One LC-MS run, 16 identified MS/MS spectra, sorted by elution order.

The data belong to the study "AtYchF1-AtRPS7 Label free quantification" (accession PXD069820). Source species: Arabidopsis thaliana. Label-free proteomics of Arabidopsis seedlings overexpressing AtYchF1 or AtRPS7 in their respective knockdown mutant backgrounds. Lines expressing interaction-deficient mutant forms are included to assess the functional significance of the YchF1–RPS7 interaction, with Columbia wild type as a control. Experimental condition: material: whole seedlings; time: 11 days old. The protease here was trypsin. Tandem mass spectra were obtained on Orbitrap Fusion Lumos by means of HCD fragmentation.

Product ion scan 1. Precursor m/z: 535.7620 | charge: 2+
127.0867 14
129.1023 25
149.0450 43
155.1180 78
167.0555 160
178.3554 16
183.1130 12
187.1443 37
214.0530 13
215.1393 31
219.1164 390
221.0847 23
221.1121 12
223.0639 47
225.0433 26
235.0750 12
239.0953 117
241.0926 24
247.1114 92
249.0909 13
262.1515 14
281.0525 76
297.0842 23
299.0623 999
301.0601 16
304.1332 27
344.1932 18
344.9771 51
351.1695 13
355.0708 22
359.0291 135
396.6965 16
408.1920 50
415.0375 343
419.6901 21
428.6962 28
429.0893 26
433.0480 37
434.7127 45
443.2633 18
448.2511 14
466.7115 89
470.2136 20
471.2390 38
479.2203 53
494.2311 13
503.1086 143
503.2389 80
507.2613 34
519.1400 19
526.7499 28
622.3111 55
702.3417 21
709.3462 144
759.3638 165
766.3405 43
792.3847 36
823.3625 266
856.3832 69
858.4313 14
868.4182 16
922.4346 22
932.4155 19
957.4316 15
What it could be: {"LTM(ox)SSSSVSR": "probable, 90%"}
PTMs: oxidation on M3 | Monoisotopic mass: 1069.5074 Da | Observed mass: 1069.509 Da
Peak annotations: 262.15 (y2), 448.25 (y4), 622.31 (y6), 709.35 (y7), 856.38 (y8), 428.70 (y8^2+), 957.43 (y9), 479.22 (y9^2+), 215.14 (b2), 344.19 (y3-NH3), 792.38 (y8-CH4SO), 396.70 (y8-CH4SO^2+), 419.69 (y8-H2O^2+), 470.21 (y9-H2O^2+), 187.14 (a2), 526.75 (precursor-H2O^2+)
Probable second peptide in the scan: M(ox)VGGSDVGGM(ox)K, charge 2, m/z 535.24; its peaks: 247.11 (b2), 304.13 (b3), 351.17 (y3), 408.19 (y4), 507.26 (y5), 766.34 (y8), 823.36 (y9), 922.43 (y10)

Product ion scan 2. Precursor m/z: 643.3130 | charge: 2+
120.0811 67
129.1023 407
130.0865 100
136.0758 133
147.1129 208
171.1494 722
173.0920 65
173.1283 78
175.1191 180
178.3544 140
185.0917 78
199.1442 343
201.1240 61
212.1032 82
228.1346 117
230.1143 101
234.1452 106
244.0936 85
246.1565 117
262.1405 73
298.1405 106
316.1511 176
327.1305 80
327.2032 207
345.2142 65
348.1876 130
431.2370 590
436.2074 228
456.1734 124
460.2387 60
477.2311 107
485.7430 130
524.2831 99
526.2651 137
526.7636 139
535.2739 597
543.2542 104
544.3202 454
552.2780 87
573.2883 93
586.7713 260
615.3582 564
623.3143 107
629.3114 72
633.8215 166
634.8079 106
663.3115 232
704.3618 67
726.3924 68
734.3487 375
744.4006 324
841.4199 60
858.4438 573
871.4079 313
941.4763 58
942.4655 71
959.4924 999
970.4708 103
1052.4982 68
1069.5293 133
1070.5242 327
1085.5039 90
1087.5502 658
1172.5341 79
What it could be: {"ISDVHAWENSK": "secure, 99%"}
PTMs: none | Monoisotopic mass: 1284.6099 Da | Observed mass: 1284.611 Da
Peak annotations: 147.11 (y1), 234.15 (y2), 348.19 (y3), 477.23 (y4), 663.31 (y5), 734.35 (y6), 871.41 (y7), 436.21 (y7^2+), 970.47 (y8), 485.74 (y8^2+), 1085.50 (y9), 543.25 (y9^2+), 1172.53 (y10), 586.77 (y10^2+), 201.12 (b2), 316.15 (b3), 552.28 (b5), 623.31 (b6), 129.10 (y1-H2O), 130.09 (y1-NH3), 298.14 (b3-H2O), 173.13 (a2), 524.28 (a5)
Probable second peptide in the scan: VVQTNEALGQAR, charge 2, m/z 643.35; its peaks: 175.12 (y1), 199.14 (b2), 246.16 (y2), 327.20 (b3), 431.24 (y4), 544.32 (y5), 615.36 (y6), 744.40 (y7), 858.44 (y8), 959.49 (y9), 1087.55 (y10)

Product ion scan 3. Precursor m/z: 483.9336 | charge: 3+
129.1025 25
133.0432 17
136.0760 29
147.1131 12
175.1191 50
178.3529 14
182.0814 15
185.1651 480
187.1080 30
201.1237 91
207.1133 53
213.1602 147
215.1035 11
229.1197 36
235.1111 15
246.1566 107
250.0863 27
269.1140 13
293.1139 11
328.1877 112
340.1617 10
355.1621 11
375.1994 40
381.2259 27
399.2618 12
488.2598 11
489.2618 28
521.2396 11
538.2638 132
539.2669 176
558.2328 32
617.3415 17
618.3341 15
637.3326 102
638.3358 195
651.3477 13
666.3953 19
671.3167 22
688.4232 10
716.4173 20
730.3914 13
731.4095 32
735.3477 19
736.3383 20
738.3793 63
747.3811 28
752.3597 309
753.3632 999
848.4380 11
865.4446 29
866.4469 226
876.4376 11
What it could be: {"HYQEIIATLPHK": "probable, 90%"}
PTMs: none | Monoisotopic mass: 1448.7776 Da | Observed mass: 1448.779 Da
Peak annotations: 147.11 (y1), 381.23 (y3), 666.40 (y6), 558.23 (b4), 671.32 (b5), 129.10 (y1-H2O), 136.08 (imm. Y)
Probable second peptide in the scan: VLDVYEAR, charge 2, m/z 482.76; its peaks: 175.12 (y1), 213.16 (b2), 246.16 (y2), 328.19 (b3), 375.20 (y3), 538.26 (y4), 637.33 (y5), 752.36 (y6), 865.44 (y7)

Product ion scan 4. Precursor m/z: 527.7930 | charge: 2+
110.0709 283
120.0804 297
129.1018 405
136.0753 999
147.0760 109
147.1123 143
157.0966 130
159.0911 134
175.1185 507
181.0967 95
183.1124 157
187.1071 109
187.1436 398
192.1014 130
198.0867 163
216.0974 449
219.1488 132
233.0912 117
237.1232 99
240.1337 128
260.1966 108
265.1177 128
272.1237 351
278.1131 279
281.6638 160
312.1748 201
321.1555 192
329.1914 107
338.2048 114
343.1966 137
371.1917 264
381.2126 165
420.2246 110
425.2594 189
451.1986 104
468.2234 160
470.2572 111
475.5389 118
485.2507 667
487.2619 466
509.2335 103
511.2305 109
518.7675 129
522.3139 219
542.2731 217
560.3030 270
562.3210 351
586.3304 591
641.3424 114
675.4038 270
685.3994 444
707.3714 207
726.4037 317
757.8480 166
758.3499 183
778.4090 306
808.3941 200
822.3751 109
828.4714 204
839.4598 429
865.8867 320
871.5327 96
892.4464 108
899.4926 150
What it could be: {"SQIGFPIHR": "secure, 99%"}
PTMs: none | Monoisotopic mass: 1053.5720 Da | Observed mass: 1053.571 Da
Peak annotations: 175.12 (y1), 312.17 (y2), 425.26 (y3), 522.31 (y4), 726.40 (y6), 216.10 (b2), 198.09 (b2-H2O), 110.07 (imm. H), 120.08 (imm. F)

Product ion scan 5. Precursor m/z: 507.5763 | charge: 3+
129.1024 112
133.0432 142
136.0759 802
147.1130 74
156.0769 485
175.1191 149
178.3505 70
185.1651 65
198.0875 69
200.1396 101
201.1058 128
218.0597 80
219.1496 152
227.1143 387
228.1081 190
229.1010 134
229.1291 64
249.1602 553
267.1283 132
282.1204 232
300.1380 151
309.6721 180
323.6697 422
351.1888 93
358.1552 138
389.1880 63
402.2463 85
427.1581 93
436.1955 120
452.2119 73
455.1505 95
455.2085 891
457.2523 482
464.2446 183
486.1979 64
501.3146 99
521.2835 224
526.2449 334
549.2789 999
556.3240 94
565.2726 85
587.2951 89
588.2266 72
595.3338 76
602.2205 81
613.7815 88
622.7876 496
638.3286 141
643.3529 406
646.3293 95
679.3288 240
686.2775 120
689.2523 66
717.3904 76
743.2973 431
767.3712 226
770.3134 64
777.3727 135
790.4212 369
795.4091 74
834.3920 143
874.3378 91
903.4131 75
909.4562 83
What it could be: {"YIDSDHFSVPQGR": "secure, 99%"}
PTMs: none | Monoisotopic mass: 1519.7056 Da | Observed mass: 1519.707 Da
Peak annotations: 175.12 (y1), 457.25 (y4), 229.13 (y4^2+), 556.32 (y5), 643.35 (y6), 790.42 (y7), 464.24 (y8^2+), 565.27 (y10^2+), 622.79 (y11^2+), 679.33 (y12^2+), 613.78 (y11-H2O^2+), 249.16 (a2), 455.15 (int. DSDH), 136.08 (imm. Y)

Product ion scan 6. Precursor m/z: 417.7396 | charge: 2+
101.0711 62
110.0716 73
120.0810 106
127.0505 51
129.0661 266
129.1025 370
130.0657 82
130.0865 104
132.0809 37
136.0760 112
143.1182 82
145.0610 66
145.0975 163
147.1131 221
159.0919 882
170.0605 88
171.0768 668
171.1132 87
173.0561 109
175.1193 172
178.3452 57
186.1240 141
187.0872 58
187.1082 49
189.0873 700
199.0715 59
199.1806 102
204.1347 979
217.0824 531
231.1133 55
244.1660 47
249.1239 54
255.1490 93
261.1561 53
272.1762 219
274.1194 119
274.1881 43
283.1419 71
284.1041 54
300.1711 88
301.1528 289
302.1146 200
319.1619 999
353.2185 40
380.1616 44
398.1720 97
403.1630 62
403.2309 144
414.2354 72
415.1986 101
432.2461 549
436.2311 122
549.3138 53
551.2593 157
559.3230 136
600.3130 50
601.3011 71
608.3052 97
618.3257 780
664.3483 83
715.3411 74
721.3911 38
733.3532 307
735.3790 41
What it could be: {"LIEAFGGK": "probable, 90%"}
PTMs: none | Monoisotopic mass: 833.4647 Da | Observed mass: 833.465 Da
Peak annotations: 147.11 (y1), 204.13 (y2), 261.16 (y3), 608.31 (y6), 721.39 (y7), 129.10 (y1-H2O), 130.09 (y1-NH3), 186.12 (y2-H2O), 187.11 (y2-NH3), 199.18 (a2), 120.08 (imm. F)
Probable second peptide in the scan: TDWLDGK, charge 2, m/z 417.70; its peaks: 217.08 (b2), 319.16 (y3), 403.16 (b3), 432.25 (y4), 618.33 (y5), 733.35 (y6)

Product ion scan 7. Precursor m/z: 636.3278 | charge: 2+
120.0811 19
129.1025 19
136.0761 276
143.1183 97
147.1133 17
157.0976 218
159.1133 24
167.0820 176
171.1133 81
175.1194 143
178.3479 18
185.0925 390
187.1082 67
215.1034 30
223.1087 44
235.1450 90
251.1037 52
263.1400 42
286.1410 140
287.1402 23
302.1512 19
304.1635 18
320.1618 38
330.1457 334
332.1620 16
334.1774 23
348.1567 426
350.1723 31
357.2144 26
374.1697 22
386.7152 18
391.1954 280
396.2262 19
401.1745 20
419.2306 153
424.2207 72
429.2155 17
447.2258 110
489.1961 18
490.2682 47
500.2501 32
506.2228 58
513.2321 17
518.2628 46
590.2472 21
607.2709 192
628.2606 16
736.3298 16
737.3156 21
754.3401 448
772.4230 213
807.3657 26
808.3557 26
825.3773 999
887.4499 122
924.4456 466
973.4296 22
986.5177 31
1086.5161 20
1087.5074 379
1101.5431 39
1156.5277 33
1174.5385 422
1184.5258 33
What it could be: {"GLDVDPTNEALK": "probable, 90%"}
PTMs: none | Monoisotopic mass: 1270.6405 Da | Observed mass: 1270.641 Da
Peak annotations: 147.11 (y1), 772.42 (y7), 386.72 (y7^2+), 887.45 (y8), 986.52 (y9), 1101.54 (y10), 171.11 (b2), 286.14 (b3), 129.10 (y1-H2O), 143.12 (a2)

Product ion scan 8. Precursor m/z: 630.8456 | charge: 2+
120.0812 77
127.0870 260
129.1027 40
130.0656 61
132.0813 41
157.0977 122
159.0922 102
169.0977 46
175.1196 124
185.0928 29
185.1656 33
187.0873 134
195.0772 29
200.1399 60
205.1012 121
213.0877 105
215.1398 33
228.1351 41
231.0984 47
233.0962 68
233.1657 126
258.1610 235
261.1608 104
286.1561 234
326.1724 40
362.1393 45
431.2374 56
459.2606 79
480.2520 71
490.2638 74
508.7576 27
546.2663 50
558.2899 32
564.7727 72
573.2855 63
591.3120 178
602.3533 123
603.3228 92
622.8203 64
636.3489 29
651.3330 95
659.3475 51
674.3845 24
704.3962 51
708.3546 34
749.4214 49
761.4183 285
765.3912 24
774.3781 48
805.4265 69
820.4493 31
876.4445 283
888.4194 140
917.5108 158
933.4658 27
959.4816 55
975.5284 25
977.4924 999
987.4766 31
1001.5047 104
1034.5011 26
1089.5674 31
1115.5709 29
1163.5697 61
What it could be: {"ETIPAFPGTSLK": "probable, 90%"}
PTMs: none | Monoisotopic mass: 1259.6762 Da | Observed mass: 1259.677 Da
Peak annotations: 602.35 (y6), 749.42 (y7), 917.51 (y9), 459.26 (y9^2+), 231.10 (b2), 659.35 (b6), 1001.50 (b10), 129.10 (y1-H2O), 213.09 (b2-H2O), 326.17 (b3-H2O), 120.08 (imm. F)
Probable second peptide in the scan: TMEINPDNGIMEELRK, charge 3, m/z 630.64; its peaks: 233.10 (b2), 362.14 (b3), 674.38 (y5), 805.43 (y6), 975.53 (y8)

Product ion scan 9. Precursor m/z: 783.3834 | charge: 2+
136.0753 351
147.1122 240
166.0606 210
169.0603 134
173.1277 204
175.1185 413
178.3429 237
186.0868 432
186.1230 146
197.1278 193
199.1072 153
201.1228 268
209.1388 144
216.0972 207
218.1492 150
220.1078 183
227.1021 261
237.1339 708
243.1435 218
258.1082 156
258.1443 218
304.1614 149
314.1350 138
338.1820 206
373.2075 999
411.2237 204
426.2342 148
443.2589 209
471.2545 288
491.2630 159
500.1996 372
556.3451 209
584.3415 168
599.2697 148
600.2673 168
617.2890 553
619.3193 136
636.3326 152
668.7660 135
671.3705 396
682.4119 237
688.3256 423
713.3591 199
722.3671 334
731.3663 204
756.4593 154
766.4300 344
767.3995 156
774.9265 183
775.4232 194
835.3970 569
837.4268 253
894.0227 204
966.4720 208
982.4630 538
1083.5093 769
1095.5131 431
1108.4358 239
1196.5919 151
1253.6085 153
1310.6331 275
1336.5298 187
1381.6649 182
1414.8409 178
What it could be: {"VGTNVEEAFQC(cam)IAK": "probable, 90%"}
PTMs: carbamidomethylation on C11 | Monoisotopic mass: 1564.7555 Da | Observed mass: 1564.752 Da
Peak annotations: 147.11 (y1), 218.15 (y2), 491.26 (y4), 619.32 (y5), 837.43 (y7), 966.47 (y8), 1095.51 (y9), 258.14 (b3), 471.25 (b5), 201.12 (y2-NH3), 443.26 (a5)
Probable second peptide in the scan: GQAGGLTFFAPSEER, charge 2, m/z 783.88; its peaks: 175.12 (y1), 186.09 (b2), 304.16 (y2), 617.29 (y5), 688.33 (y6), 835.40 (y7), 982.46 (y8), 1083.51 (y9), 1196.59 (y10), 1253.61 (y11), 1310.63 (y12), 1381.66 (y13)

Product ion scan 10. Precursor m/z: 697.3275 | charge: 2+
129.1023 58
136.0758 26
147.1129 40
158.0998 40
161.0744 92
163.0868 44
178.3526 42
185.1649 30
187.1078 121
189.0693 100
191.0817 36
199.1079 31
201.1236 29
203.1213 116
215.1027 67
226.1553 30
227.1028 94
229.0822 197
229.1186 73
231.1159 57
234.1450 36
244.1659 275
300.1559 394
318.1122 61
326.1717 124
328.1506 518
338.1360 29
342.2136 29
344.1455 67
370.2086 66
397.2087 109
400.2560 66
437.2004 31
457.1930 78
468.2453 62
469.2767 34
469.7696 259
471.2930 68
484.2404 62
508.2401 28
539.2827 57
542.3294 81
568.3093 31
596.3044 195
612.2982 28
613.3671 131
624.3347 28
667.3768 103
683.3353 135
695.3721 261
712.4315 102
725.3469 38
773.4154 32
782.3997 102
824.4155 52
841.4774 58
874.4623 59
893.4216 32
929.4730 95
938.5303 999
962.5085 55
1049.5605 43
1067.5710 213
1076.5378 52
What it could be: {"GMEFFVAQSYSK": "probable, 90%"}
PTMs: none | Monoisotopic mass: 1392.6384 Da | Observed mass: 1392.640 Da
Peak annotations: 147.11 (y1), 234.15 (y2), 397.21 (y3), 484.24 (y4), 612.30 (y5), 683.34 (y6), 782.40 (y7), 929.47 (y8), 1076.54 (y9), 189.07 (b2), 318.11 (b3), 129.10 (y1-H2O), 161.07 (a2), 136.08 (imm. Y)

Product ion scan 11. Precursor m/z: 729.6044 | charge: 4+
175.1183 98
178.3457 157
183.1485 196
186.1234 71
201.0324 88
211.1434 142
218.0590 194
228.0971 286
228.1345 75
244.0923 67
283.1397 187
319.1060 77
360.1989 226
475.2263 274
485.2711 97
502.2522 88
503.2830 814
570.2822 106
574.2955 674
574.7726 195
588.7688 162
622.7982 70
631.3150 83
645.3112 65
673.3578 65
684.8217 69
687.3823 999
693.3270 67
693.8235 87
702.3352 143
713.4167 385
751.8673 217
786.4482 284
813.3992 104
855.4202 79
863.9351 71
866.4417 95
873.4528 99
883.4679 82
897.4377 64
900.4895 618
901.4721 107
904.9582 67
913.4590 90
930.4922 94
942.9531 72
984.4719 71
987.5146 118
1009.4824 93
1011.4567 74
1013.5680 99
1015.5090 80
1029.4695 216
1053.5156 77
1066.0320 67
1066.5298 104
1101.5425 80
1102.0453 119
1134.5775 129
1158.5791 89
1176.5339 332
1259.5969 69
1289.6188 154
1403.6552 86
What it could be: {"GC(cam)TPGQLALAWVHHQGDDVC(cam)PIPGTTK": "probable, 90%"}
PTMs: carbamidomethylation on C2 and carbamidomethylation on C20 | Monoisotopic mass: 2914.3854 Da | Observed mass: 2914.388 Da
Peak annotations: 503.28 (y5), 713.42 (y7), 873.45 (y8), 1259.60 (y12), 1009.48 (y18^2+), 1066.03 (y19^2+), 1101.54 (y20^2+), 866.44 (y24^3+), 218.06 (b2), 319.11 (b3), 485.27 (y5-H2O), 1066.53 (y19^2+ 13C), 1102.05 (y20^2+ 13C)
Probable second peptide in the scan: SSSLQSHTSNFLNVLVDANR, charge 3, m/z 730.37; its peaks: 175.12 (y1), 360.20 (y3), 475.23 (y4), 574.30 (y5), 687.38 (y6), 786.45 (y7), 900.49 (y8), 1013.57 (y9), 1176.53 (b11), 1289.62 (b12), 1403.66 (b13)

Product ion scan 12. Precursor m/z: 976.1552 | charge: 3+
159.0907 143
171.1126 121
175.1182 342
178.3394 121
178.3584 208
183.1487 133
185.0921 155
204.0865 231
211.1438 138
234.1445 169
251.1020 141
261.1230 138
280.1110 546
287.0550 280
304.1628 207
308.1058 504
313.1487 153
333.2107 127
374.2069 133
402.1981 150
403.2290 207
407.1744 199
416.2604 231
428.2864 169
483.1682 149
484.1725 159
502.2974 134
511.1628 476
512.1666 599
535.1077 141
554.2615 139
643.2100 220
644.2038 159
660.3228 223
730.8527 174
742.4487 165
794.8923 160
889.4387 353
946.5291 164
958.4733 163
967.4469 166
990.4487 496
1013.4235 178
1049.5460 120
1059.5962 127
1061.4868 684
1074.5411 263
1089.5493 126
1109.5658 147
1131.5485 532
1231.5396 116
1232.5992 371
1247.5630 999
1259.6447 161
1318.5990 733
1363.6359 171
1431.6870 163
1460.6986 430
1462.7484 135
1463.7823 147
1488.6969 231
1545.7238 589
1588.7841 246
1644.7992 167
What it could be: {"KTTQALVFGIYDEPMTGGQC(cam)NLVVER": "probable, 90%"}
PTMs: carbamidomethylation on C20 | Monoisotopic mass: 2925.4365 Da | Observed mass: 2925.444 Da
Peak annotations: 175.12 (y1), 304.16 (y2), 403.23 (y3), 502.30 (y4), 889.44 (y7), 1074.54 (y9), 1131.55 (y10), 1232.60 (y11), 1363.64 (y12), 1460.70 (y13), 730.85 (y13^2+), 742.45 (b7), 946.53 (b9), 402.20 (int. TTQA)

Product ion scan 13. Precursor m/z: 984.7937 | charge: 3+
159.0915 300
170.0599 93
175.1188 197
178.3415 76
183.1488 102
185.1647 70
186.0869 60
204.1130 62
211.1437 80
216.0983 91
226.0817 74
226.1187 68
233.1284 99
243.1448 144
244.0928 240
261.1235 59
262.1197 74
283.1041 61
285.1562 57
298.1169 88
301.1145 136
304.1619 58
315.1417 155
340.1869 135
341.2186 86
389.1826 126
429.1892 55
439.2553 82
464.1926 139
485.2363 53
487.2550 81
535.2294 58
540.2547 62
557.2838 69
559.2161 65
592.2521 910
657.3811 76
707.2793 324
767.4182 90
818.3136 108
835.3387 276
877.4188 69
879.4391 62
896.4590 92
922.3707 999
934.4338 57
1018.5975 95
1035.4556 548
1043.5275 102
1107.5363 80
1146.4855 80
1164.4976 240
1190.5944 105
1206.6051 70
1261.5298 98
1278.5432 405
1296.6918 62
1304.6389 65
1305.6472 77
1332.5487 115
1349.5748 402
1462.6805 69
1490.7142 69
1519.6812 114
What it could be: {"WQNKPIEFFNEGLANELSQDGAC(cam)ER": "secure, 99%"}
PTMs: carbamidomethylation on C23 | Monoisotopic mass: 2951.3508 Da | Observed mass: 2951.359 Da
Peak annotations: 175.12 (y1), 304.16 (y2), 464.19 (y3), 535.23 (y4), 592.25 (y5), 707.28 (y6), 835.34 (y7), 922.37 (y8), 1035.46 (y9), 1164.50 (y10), 1278.54 (y11), 1349.57 (y12), 1519.68 (y14), 315.14 (b2), 429.19 (b3), 557.28 (b4), 767.42 (b6), 896.46 (b7), 1043.53 (b8), 1190.59 (b9), 1304.64 (b10), 1490.71 (b12), 818.31 (y7-NH3), 1146.49 (y10-H2O), 1332.55 (y12-NH3), 298.12 (b2-NH3), 540.25 (b4-NH3), 879.44 (b7-NH3), 183.15 (int. PI-CO), 186.09 (int. AN), 211.14 (int. PI), 216.10 (int. SQ), 226.08 (int. NE-H2O), 243.14 (int. NK), 244.09 (int. NE), 262.12 (int. FN), 283.10 (int. NEG-H2O), 301.11 (int. NEG), 340.19 (int. PIE), 487.26 (int. PIEF), 159.09 (imm. W), 1305.65 (b10 13C)

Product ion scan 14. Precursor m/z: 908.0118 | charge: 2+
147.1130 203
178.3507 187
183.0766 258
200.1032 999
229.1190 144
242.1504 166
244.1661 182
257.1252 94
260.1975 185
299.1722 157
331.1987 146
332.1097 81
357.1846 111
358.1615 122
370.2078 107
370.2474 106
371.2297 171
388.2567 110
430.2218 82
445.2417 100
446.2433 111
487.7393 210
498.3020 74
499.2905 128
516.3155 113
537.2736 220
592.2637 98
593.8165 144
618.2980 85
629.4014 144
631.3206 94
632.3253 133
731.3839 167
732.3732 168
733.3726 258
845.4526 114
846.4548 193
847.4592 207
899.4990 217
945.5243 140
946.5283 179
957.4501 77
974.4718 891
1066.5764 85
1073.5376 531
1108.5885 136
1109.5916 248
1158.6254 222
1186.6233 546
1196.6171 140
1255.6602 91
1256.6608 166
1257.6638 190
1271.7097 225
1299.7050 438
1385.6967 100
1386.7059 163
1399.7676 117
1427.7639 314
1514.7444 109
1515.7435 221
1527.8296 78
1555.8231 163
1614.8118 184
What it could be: {"RAEGGFLGADVILQQLK": "secure, 99%"}
PTMs: none | Monoisotopic mass: 1814.0050 Da | Observed mass: 1814.009 Da
Peak annotations: 147.11 (y1), 260.20 (y2), 388.26 (y3), 516.32 (y4), 629.40 (y5), 357.18 (b3), 618.30 (b6), 731.38 (b7), 430.22 (b9^2+), 974.47 (b10), 487.74 (b10^2+), 1073.54 (b11), 537.27 (b11^2+), 1186.62 (b12), 593.82 (b12^2+), 1299.71 (b13), 1427.76 (b14), 1555.82 (b15), 370.25 (y3-H2O), 371.23 (y3-NH3), 498.30 (y4-H2O), 499.29 (y4-NH3), 957.45 (b10-NH3), 1158.63 (a12), 1271.71 (a13), 1399.77 (a14), 1527.83 (a15), 899.50 (precursor-NH3^2+), 242.15 (int. LQ), 257.13 (int. QQ), 370.21 (int. LQQ)

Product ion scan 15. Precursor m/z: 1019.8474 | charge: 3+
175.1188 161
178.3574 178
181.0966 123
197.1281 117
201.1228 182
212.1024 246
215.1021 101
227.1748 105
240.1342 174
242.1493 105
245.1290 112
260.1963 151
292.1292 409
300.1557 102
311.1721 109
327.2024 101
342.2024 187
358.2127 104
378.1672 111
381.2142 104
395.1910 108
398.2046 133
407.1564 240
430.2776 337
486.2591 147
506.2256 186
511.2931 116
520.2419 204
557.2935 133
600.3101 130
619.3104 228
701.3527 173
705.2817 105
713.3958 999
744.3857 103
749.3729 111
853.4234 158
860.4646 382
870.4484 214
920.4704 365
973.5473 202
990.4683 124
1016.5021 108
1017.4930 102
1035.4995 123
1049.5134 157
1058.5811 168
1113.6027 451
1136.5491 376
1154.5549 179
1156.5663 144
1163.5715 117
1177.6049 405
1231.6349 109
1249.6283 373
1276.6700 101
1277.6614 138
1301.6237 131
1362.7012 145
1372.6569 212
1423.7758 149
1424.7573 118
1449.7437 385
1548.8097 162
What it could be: {"VDYQLIDITEDGFVSLLTDSGGTKDDLK": "secure, 99%"}
PTMs: none | Monoisotopic mass: 3056.5078 Da | Observed mass: 3056.520 Da
Peak annotations: 260.20 (y2), 920.47 (y9), 1035.50 (y10), 1136.55 (y11), 1249.63 (y12), 1362.70 (y13), 1449.74 (y14), 1548.81 (y15), 1049.51 (y20^2+), 1163.57 (y22^2+), 1276.67 (y24^2+), 215.10 (b2), 378.17 (b3), 506.23 (b4), 619.31 (b5), 1017.49 (y10-H2O), 990.47 (y19-NH3^2+), 1154.55 (y22-H2O^2+), 342.20 (int. LID), 407.16 (int. DYQ), 520.24 (int. DYQL)

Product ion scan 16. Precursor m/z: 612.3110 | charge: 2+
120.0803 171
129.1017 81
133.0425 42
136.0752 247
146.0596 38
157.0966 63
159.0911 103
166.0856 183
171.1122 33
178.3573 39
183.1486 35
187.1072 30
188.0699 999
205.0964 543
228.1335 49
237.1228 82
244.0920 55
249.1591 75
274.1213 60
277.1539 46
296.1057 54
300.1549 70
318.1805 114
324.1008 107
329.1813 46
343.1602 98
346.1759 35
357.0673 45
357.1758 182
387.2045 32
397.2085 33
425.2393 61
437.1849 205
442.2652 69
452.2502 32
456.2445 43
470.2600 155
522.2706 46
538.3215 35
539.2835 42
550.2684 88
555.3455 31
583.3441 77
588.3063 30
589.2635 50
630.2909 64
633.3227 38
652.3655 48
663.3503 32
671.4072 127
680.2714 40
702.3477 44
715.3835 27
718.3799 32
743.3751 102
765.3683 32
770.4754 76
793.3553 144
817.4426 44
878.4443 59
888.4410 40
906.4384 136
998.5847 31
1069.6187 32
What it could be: {"IGGEILC(cam)YIW": "secure, 99%"}
PTMs: carbamidomethylation on C7 | Monoisotopic mass: 1222.6056 Da | Observed mass: 1222.607 Da
Peak annotations: 205.10 (y1), 318.18 (y2), 171.11 (b2), 228.13 (b3), 357.18 (b4), 470.26 (b5), 583.34 (b6), 743.38 (b7), 906.44 (b8), 452.25 (b5-H2O), 329.18 (a4), 442.27 (a5), 555.35 (a6), 715.38 (a7), 878.44 (a8), 244.09 (int. GGE), 300.15 (int. GEI), 387.20 (int. ILC(cam)), 437.18 (int. LC(cam)Y), 550.27 (int. ILC(cam)Y), 133.04 (imm. C(cam)), 136.08 (imm. Y), 159.09 (imm. W)